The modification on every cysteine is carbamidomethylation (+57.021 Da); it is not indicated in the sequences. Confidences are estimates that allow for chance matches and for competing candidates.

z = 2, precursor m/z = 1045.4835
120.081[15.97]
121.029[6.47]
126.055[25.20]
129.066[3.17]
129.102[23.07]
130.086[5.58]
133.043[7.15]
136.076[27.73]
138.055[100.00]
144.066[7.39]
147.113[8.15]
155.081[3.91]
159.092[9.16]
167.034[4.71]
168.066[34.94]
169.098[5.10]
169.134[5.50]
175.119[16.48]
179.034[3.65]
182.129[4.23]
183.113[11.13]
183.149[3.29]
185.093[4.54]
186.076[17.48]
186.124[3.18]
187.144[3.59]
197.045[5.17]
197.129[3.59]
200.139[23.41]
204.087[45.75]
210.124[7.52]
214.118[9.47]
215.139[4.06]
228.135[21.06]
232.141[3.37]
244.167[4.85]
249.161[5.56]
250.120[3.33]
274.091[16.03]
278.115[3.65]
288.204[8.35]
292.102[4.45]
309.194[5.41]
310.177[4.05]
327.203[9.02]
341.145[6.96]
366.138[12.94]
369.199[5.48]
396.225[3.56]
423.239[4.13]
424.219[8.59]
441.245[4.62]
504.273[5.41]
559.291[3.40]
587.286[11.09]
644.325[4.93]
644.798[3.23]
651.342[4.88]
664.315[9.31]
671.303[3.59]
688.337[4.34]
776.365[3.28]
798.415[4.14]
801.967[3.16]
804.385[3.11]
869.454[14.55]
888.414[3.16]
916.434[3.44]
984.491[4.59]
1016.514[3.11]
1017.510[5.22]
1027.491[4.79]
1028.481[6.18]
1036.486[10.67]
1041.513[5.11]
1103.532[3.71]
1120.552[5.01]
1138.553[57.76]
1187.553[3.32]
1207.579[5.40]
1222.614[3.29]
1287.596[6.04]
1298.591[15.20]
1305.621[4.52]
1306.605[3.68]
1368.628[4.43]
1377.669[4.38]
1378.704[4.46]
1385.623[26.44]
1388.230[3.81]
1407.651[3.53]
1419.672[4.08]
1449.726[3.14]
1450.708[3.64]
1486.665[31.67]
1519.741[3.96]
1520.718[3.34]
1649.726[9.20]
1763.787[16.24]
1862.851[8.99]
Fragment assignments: {"175.12": "y1+ +R", "288.20": "y2+ +I", "504.27": "y4+ +SE", "651.34": "y5+ +F", "798.42": "y6+ +F", "869.45": "y7+ +A", "984.49": "y8+ +D", "1041.51": "y9+ +G", "1138.55": "y10+ +P", "1298.59": "y11+ +C", "1385.62": "y12+ +S", "1486.67": "y13+ +T", "1649.73": "y14+ +Y", "1763.79": "y15+ +N", "1862.85": "y16+ +V", "228.14": "b2+ +QV", "327.20": "b3+ +V", "441.25": "b4+ +N", "1120.55": "y10-H2O+", "210.12": "b2-H2O+", "309.19": "b3-H2O+", "310.18": "b3-NH3+", "423.24": "b4-H2O+", "424.22": "b4-NH3+", "587.29": "b5-NH3+", "688.34": "b6-NH3+", "200.14": "a2+", "1036.49": "precursor-H2O++", "155.08": "internal PG", "186.12": "internal VN-CO", "214.12": "internal VN", "250.12": "internal NY-CO", "278.12": "internal NY", "341.15": "internal PGDA", "120.08": "imm(F)", "133.04": "imm(C(cam))", "136.08": "imm(Y)"}
Plausible peptides:
- QVVNYTSCPGDAFFSEIR, 0.99
Calculated mass: 2088.9575 Da; Share of listed intensity explained: 45%; Backbone bonds with an ion: 15 of 17; From protein: N-acetylmuramoyl-L-alanine amidase (pglyrp2, A0A8P4G1N3); Protein positions: 461-478; Precursor neutral mass: 2088.952 Da; Order taken from the database: Q1-V2, S15-E16

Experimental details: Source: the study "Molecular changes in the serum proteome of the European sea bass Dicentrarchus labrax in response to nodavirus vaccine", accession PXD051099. Biological source: Dicentrarchus labrax. Sample conditions: material: blood serum. Protease: trypsin. Spectra from Orbitrap Exploris 480.